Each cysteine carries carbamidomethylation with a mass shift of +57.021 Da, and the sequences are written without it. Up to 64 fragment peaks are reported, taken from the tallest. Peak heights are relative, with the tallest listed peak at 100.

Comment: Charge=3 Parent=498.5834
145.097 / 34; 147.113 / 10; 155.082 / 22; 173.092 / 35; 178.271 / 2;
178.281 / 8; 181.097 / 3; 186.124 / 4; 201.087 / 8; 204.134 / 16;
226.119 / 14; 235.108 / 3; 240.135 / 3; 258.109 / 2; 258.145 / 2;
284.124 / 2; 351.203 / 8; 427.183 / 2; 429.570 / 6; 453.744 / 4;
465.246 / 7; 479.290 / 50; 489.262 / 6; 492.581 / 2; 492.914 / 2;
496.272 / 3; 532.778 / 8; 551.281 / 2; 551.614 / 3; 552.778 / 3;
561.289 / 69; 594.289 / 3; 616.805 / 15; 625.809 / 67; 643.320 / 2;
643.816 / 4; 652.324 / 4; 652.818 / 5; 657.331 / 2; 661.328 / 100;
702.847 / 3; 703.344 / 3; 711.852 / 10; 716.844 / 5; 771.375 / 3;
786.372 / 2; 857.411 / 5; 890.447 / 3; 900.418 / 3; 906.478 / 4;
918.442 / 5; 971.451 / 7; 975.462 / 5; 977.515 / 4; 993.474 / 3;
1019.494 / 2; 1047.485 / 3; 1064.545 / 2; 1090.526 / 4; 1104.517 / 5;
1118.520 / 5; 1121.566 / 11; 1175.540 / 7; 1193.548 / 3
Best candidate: ATAEGSAGRVENFGK 0.99
PTMs: none | Calculated mass: 1492.7270 Da | Precursor mass error: +0.9 ppm | Share of listed intensity explained: 74% | Backbone bonds with an ion: 12 of 14 | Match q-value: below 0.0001 | Organism: Homo sapiens | Observed mass: 1492.728 Da
Explained peaks:
145.097: a2
147.113: y1
155.082: b2-H2O
173.092: b2
186.124: y2-H2O
201.087: internal AE
204.134: y2
226.119: b3-H2O
258.109: internal AEG
351.203: y3
453.744: y8 2+
465.246: y4
489.262: y9 2+
492.581: precursor-H2O 3+
492.914: precursor-H2O 3+ isotope
532.778: y10 2+
552.778: y11-NH3 2+
561.289: y11 2+
594.289: y5
616.805: y12-H2O 2+
625.809: y12 2+
652.324: y13-H2O 2+
652.818: y13-NH3 2+
661.328: y13 2+
702.847: y14-H2O 2+
703.344: y14-NH3 2+
711.852: y14 2+
906.478: y8
977.515: y9
1064.545: y10
1121.566: y11

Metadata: Species listed for the study: Homo sapiens and Mus musculus. Sample details: genotype: JMJD5 wild type. The digestion used trypsin. Acquired on Orbitrap Fusion Lumos with HCD.